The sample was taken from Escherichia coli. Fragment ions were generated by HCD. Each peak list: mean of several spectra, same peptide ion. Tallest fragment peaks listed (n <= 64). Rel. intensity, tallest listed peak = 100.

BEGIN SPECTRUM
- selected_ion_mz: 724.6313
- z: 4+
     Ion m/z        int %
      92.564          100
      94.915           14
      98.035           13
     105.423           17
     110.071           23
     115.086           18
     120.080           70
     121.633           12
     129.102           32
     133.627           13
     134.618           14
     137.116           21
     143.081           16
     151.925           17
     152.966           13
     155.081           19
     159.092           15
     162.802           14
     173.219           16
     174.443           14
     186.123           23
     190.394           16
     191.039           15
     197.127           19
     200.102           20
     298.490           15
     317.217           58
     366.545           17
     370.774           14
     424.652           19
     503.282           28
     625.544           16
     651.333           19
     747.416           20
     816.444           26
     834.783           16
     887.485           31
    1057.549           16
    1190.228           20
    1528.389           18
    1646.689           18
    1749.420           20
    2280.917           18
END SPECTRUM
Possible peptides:
1) AQASTHGIGKFADVACAGPLLAAELDALGK (weak)
What each peak is:
- 110.071: imm(H)
- 120.080: imm(F)
- 129.102: y(1)-H2O
- 186.123: y(2)-H2O
- 200.102: b(2)
- 317.217: y(3)
- 503.282: y(5)
- 816.444: y(8)
- 887.485: y(9)